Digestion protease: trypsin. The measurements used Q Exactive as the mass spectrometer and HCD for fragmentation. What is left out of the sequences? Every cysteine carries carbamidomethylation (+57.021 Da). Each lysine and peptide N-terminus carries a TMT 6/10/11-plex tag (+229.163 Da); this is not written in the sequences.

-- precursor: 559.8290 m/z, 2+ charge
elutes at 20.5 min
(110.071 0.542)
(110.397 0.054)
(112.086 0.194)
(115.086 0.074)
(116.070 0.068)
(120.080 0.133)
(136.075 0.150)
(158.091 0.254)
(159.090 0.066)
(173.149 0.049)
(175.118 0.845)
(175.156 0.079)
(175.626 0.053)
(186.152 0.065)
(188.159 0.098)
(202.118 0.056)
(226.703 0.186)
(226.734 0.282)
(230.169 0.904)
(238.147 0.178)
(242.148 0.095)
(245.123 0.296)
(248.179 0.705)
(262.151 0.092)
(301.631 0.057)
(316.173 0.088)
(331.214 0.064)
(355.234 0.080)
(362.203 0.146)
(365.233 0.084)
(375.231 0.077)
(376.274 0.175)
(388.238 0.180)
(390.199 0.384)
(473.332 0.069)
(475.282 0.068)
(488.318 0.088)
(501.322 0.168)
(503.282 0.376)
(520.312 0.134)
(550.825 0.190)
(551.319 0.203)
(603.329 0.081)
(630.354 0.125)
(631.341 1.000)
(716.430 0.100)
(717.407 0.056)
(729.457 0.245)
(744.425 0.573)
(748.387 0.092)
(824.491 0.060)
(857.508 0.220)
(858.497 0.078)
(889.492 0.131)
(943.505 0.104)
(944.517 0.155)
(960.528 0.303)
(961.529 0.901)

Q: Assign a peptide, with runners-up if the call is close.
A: CIQILSR
Est. probability: 99%

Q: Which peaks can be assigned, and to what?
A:
175.118  y(1)
262.151  y(2)
375.231  y(3)
488.318  y(4)
729.457  y(6)
365.233  y(6)^2
390.199  b(1)
503.282  b(2)
631.341  b(3)
744.425  b(4)
857.508  b(5)
158.091  y(1)-NH3
245.123  y(2)-NH3
362.203  a(1)
475.282  a(2)
716.430  a(4)
550.825  precursor-H2O^2
551.319  precursor-NH3^2
242.148  int IQ
355.234  int IQI
112.086  imm(R-NH3)
230.169  cleaved tag
858.497  b(5) isotope

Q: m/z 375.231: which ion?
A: The m/z 375.231 peak is y(3), meaning the last 3 residues (LSR), charge 1+.

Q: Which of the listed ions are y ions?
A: y1, y2, y3, y4 and y6.

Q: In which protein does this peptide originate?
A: Chaperone protein ClpB3, chloroplastic (CLPB3, Q9LF37), residues 266 to 272; the same sequence is also encoded elsewhere (other genes: 1).